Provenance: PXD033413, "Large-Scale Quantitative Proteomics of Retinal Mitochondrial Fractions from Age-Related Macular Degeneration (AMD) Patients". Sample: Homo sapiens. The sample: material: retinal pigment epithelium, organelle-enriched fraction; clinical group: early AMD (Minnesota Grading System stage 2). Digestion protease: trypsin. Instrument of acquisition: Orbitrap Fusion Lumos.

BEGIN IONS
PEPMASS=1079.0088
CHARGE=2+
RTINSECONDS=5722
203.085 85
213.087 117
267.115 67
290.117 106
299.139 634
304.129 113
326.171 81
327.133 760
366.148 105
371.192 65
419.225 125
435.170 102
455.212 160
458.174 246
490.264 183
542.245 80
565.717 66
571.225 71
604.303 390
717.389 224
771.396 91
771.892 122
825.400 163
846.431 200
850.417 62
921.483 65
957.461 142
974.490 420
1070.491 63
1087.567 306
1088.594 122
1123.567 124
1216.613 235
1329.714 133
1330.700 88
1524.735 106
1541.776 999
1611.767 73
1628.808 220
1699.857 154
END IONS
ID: YYMASPDLEIQEINAANSK
Estimated probability: 0.99
PTMs: none
Formula: C94H145N23O33S
Calculated mass: 2156.0096 Da
Mass error: -3.0 ppm
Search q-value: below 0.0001
Observed mass: 2156.003 Da
Fragment annotation: 203.085 = int. MA; 213.087 = int. PD; 290.117 = int. MAS; 299.139 = a(2)+; 326.171 = int. PDL; 327.133 = b(2)+; 366.148 = int. YMA; 371.192 = int. EIQ; 419.225 = y(4)+; 455.212 = int. PDLE; 458.174 = b(3)+; 490.264 = y(5)+; 604.303 = y(6)+; 717.389 = y(7)+; 771.396 = y(14)++; 771.892 = y(14)++ iso1; 846.431 = y(8)+; 850.417 = y(16)++; 957.461 = y(9)-NH3+; 974.490 = y(9)+; 1070.491 = prec-NH3++; 1087.567 = y(10)+; 1216.613 = y(11)+; 1329.714 = y(12)+; 1524.735 = y(14)-NH3+; 1541.776 = y(14)+; 1611.767 = y(15)-NH3+; 1628.808 = y(15)+; 1699.857 = y(16)+